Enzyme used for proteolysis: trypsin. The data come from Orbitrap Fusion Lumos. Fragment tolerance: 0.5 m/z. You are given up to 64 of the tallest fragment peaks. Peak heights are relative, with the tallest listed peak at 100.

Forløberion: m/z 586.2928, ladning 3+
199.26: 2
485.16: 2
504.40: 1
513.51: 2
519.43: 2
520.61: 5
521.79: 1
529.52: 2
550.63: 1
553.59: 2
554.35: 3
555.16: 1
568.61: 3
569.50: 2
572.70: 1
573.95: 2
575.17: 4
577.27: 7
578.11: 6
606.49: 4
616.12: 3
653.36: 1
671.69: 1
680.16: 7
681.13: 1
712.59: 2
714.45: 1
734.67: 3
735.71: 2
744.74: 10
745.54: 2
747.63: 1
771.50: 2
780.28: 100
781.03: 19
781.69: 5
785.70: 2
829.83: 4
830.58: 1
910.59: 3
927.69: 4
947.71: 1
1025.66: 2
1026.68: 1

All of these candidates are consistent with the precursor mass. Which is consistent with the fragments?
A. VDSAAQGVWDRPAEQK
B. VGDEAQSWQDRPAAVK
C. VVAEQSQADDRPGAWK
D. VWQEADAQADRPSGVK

C fits best.

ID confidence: high, 99%
Interpreted peaks: 616.12: y11^2, 680.16: y12^2, 744.74: y13^2, 780.28: y14^2, 199.26: b2